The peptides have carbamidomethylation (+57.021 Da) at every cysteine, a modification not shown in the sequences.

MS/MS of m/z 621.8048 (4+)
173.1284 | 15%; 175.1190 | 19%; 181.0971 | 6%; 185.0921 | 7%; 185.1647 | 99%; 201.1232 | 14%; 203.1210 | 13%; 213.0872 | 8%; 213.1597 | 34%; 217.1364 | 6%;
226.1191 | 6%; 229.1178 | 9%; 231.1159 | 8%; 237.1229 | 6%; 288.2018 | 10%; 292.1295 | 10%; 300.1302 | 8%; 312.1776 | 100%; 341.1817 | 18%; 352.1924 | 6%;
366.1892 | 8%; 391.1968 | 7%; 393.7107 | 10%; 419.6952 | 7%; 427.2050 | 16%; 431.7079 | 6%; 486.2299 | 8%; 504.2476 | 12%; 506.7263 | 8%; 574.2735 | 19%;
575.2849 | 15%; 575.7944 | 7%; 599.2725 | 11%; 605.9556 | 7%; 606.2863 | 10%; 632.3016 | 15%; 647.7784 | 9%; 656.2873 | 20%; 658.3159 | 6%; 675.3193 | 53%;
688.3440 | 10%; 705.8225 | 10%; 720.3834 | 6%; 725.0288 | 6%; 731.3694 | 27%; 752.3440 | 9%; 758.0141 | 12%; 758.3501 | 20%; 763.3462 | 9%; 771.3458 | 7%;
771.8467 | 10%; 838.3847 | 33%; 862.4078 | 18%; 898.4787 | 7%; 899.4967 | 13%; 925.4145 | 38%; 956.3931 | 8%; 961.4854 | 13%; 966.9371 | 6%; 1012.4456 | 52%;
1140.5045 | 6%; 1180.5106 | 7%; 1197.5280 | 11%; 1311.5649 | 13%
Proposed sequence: VLPDKYQVMVNGQSSYTFDHR, secure, 99%
Modifications: none | Formula: C110H166N30O34S | Explained intensity: 74% | Bond coverage: 14 of 20 | Neutral mass: 2483.190 Da | Residues the ladder does not order: V1-L2, P3-V8
What each peak is:
ion	m/z
y1	175.1190
internal PD-CO	185.0921
a2	185.1647
internal VM-CO	203.1210
internal PD	213.0872
b2	213.1597
internal VM	231.1159
internal YQ	292.1295
internal NGQ	300.1302
y2	312.1776
internal PDK	341.1817
internal YQV	391.1968
y6^2	419.6952
y3	427.2050
internal PDKY	504.2476
y8^2	506.7263
y4	574.2735
y10^2	599.2725
internal PDKYQ	632.3016
y11-NH3^2	647.7784
y11^2	656.2873
y5	675.3193
y12^2	705.8225
internal PDKYQV	731.3694
y19^3	758.0141
y19^3 iso1	758.3501
y13^2	771.3458
y13^2 iso1	771.8467
y6	838.3847
y7	925.4145
y8	1012.4456
y9	1140.5045
y10-NH3	1180.5106
y10	1197.5280
y11	1311.5649

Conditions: The biological source of the sample is Homo sapiens. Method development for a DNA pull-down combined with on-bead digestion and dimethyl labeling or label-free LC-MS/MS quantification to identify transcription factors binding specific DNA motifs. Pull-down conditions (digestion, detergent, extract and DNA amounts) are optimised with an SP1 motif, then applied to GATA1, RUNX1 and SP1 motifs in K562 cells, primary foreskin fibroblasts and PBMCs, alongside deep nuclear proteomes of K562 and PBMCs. Fragmentation used: HCD.